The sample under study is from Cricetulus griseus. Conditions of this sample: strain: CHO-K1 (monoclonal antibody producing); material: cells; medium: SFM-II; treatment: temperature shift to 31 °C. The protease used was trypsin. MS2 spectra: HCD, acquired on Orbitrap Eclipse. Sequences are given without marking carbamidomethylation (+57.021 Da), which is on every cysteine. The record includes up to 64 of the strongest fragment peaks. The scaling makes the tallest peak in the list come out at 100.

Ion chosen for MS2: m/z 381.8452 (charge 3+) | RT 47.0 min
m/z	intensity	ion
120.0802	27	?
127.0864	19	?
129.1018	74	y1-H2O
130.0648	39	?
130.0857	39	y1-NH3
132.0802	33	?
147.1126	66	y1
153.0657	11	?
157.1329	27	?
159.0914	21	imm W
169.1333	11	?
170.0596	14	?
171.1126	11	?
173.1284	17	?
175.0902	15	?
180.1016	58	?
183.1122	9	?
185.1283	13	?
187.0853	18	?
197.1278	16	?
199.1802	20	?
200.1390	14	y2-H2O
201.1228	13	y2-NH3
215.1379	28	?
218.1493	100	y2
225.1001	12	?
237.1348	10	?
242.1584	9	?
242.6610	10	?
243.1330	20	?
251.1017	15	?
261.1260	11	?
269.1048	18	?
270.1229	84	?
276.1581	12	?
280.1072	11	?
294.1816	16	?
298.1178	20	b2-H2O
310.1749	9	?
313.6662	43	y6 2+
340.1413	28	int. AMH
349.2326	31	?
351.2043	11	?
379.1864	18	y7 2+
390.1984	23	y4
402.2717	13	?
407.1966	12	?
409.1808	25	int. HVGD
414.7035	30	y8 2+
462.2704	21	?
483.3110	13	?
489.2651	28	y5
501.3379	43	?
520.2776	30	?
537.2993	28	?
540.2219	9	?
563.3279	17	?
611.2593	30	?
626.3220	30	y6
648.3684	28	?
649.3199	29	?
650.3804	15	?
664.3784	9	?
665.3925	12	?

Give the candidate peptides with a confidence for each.
EWAMHVGDAK (0.99)

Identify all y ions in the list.
y1, y2, y4, y5, y6, y7 and y8.

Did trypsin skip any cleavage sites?
No.

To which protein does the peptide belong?
Catechol O-methyltransferase (Comt, G3HEP7), residues 81 to 90; it is shared, with other genes numbering 1.